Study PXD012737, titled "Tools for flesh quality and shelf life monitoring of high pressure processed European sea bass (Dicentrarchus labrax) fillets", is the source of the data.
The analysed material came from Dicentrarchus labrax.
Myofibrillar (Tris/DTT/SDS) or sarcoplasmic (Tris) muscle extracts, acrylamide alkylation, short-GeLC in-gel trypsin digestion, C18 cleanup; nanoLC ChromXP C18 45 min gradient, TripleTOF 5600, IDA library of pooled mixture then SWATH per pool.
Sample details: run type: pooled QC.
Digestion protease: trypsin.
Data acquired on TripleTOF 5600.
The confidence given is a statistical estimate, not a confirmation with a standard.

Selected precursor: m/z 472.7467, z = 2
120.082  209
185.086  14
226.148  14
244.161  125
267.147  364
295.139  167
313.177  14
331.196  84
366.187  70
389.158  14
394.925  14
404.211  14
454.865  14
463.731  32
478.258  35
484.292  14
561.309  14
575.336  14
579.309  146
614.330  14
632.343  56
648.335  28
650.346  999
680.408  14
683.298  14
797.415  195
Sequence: FFATFSPK
Conf.: near certain
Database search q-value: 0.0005
Source protein: Calsequestrin (casq1a, A0A8C4I898)
Protein's organism: Dicentrarchus labrax
Order not shown by the fragments: P7-K8
Fragment assignments: 120.082 = imm F | 244.161 = y2 | 267.147 = a2 | 295.139 = b2 | 331.196 = y3 | 463.731 = p-18(2+) | 478.258 = y4 | 579.309 = y5 | 632.343 = y6-18 | 650.346 = y6 | 797.415 = y7